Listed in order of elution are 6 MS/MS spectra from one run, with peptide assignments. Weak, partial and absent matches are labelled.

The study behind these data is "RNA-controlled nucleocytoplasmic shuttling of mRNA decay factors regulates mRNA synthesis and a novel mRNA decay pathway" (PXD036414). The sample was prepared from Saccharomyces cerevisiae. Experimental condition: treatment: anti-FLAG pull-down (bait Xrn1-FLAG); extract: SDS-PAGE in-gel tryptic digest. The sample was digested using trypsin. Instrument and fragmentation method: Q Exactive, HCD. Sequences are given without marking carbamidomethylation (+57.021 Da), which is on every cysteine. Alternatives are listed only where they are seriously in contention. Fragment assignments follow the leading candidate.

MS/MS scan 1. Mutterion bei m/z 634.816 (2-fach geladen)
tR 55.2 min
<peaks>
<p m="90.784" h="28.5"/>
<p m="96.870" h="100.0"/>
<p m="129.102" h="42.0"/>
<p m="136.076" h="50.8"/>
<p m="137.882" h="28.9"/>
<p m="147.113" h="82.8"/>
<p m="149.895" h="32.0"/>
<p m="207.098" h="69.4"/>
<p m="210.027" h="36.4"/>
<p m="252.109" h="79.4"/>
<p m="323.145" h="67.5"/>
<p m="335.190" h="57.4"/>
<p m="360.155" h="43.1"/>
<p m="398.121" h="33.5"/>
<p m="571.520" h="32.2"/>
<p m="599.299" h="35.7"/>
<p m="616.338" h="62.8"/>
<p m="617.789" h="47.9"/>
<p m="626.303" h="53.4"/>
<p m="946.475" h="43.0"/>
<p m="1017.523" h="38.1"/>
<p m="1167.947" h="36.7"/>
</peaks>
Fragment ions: 147.113 = y1, 946.475 = y8, 1017.523 = y9, 252.109 = b2, 323.145 = b3, 129.102 = y1-H2O, 626.303 = prec-NH3^2
Suggested sequence: NHASINEENLK
ID confidence: 80%
Competing matches: anything else, probability 20%

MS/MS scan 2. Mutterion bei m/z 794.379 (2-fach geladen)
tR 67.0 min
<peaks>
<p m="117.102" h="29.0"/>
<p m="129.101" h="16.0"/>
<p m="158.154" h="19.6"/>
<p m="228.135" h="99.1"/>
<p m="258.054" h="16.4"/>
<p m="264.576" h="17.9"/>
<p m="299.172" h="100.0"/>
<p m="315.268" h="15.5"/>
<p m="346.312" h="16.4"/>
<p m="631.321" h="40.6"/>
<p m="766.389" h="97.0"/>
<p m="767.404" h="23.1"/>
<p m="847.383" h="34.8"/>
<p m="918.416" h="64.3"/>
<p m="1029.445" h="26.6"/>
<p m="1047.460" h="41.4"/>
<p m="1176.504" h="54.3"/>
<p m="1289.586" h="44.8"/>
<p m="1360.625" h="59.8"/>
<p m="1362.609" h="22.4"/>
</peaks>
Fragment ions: no ion series assigned
Suggested sequence: not identified

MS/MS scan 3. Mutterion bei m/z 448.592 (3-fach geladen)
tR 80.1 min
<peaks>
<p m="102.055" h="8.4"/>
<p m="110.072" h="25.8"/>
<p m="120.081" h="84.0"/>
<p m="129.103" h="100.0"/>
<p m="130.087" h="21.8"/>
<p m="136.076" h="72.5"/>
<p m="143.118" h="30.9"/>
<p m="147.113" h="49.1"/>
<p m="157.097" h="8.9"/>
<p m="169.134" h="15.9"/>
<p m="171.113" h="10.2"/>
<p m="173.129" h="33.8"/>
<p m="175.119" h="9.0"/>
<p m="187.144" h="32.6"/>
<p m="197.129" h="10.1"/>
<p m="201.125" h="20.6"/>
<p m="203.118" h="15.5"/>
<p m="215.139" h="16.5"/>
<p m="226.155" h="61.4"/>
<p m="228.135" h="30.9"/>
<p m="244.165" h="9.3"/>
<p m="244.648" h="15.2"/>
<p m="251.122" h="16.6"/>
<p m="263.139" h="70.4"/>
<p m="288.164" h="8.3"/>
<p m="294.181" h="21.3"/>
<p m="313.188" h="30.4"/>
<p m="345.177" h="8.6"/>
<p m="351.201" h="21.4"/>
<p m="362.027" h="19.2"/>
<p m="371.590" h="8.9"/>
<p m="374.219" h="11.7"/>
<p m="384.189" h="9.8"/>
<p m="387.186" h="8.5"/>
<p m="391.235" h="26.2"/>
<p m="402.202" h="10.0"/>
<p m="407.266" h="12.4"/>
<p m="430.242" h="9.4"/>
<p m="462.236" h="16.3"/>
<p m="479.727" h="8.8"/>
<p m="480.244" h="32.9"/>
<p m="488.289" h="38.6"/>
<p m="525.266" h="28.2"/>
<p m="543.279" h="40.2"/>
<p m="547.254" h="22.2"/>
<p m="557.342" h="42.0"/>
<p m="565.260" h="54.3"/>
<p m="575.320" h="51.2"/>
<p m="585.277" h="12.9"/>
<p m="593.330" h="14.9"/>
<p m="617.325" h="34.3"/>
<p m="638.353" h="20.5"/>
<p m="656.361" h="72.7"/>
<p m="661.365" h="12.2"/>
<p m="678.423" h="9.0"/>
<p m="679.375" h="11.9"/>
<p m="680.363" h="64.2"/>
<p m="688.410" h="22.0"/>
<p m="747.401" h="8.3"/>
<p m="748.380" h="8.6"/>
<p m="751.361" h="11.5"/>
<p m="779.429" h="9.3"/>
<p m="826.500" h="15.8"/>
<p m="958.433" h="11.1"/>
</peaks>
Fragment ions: 147.113 = y1, 575.320 = y4, 288.164 = y4^2, 688.410 = y5, 201.125 = b2, 543.279 = b5, 656.361 = b6, 129.103 = y1-H2O, 130.087 = y1-NH3, 525.266 = b5-H2O, 638.353 = b6-H2O, 173.129 = a2, 110.072 = Imm-H, 136.076 = Imm-Y
Suggested sequence: TVINDLLHYKK
ID confidence: 65%
Competing matches: anything else, probability 35%

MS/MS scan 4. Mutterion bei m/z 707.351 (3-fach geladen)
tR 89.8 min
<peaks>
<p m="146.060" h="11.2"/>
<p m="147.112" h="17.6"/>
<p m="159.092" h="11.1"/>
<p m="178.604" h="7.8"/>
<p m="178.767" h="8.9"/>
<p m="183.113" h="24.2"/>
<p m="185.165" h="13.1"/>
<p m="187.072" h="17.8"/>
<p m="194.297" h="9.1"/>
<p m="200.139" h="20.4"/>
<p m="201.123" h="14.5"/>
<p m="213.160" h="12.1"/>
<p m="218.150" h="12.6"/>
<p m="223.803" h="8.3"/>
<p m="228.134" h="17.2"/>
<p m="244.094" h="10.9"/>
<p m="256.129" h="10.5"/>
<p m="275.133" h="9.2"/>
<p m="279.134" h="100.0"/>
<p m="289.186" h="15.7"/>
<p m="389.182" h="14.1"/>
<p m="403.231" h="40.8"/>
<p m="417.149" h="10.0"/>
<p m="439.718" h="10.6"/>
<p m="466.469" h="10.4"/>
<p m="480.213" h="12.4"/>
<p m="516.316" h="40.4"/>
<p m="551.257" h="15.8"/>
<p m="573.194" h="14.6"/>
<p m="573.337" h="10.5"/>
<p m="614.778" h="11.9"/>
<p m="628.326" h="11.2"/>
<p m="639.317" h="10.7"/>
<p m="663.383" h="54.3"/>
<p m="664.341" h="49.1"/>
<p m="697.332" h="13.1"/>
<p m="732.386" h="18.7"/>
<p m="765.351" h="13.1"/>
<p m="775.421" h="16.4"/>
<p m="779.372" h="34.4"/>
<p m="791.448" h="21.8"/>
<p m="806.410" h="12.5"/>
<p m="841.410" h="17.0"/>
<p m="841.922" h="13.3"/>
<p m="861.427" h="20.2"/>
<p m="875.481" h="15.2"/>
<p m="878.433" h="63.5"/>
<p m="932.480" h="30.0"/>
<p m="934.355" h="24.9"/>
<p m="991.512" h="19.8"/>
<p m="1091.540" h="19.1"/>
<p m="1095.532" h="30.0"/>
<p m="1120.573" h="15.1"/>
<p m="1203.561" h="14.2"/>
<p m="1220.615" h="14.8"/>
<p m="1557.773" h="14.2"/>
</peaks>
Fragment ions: no ion series assigned
Suggested sequence: no confident match

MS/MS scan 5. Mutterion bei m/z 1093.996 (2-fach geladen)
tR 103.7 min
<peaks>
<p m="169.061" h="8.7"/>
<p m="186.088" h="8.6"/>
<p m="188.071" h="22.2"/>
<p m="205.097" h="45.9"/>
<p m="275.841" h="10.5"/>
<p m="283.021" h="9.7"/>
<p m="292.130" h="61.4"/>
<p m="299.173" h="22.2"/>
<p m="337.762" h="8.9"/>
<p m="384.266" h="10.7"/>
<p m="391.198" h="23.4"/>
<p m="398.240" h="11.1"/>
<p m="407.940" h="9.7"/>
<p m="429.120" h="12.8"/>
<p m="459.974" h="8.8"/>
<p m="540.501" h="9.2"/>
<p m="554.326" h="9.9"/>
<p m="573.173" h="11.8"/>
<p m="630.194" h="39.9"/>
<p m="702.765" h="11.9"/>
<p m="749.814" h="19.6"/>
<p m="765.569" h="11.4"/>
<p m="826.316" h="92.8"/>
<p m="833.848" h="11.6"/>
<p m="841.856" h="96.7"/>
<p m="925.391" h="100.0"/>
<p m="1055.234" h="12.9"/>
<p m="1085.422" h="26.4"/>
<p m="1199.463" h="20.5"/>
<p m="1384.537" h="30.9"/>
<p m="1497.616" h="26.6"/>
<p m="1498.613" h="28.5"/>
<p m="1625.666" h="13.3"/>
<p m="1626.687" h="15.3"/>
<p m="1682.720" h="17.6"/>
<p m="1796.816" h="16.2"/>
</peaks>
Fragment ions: 1796.816 = y13, 391.198 = b3
Suggested sequence: YNISNYHYDWNWRNNK
ID confidence: 30%
Competing matches: anything else, probability 70%

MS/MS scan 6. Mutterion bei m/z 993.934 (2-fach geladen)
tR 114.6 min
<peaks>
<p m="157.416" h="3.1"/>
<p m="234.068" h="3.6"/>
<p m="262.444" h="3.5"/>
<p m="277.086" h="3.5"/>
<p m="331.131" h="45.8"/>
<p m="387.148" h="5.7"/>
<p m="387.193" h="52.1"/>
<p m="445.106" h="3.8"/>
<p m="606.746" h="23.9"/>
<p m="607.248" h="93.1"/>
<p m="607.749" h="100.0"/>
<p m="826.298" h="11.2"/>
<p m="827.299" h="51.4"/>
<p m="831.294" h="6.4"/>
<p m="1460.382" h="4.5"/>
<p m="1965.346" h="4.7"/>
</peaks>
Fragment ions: no ion series assigned
Suggested sequence: unidentified